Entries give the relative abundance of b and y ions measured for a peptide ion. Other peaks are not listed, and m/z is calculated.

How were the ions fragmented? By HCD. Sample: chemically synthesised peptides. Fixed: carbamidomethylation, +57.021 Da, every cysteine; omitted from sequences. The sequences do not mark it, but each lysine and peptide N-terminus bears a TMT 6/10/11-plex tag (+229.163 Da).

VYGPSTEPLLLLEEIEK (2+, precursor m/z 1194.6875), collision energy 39
329.239	100	b1
376.276	58	y1
492.302	59	b2
505.318	38	y2
549.323	41	b3
618.402	28	y3
646.376	2	b4
713.442	1	y10^2
733.408	15	b5
747.445	24	y4
834.456	17	b6
876.488	22	y5
963.498	52	b7
989.572	23	y6
1030.572	1	y16^2
1060.551	4	b8
1102.656	20	y7
1173.635	16	b9
1215.740	12	y8
1286.719	17	b10
1328.824	3	y9
1399.803	8	b11
1425.877	30	y10
1512.887	4	b12
1554.919	3	y11
1641.930	3	b13
1655.967	2	y12
1742.999	1	y13
1770.973	2	b14
1840.052	2	y14
1897.073	2	y15

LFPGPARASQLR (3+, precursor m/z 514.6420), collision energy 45
175.119	70	y1
288.203	7	y2
343.254	88	b1
365.720	1	y6^2
401.238	1	y7^2
416.262	3	y3
449.764	4	y8^2
478.275	3	y9^2
484.798	6	b7^2
490.323	100	b2
503.294	14	y4
520.316	1	b8^2
526.802	23	y10^2
563.832	6	b9^2
574.331	36	y5
587.375	6	b3
600.336	13	y11^2
627.861	5	b10^2
644.397	57	b4
684.404	3	b11^2
741.450	2	b5
812.487	3	b6
898.522	1	y8
955.543	2	y9
1052.596	6	y10

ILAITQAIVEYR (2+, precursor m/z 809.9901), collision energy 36
175.119	35	y1
338.182	92	y2
343.254	100	b1
456.338	49	b2
467.225	5	y3
527.375	49	b3
566.293	5	y4
640.460	27	b4
679.377	3	y5
741.507	8	b5
750.414	5	y6
869.566	8	b6
878.473	5	y7
940.603	16	b7
979.521	14	y8
1053.687	5	b8
1092.605	11	y9
1163.642	14	y10
1276.726	16	y11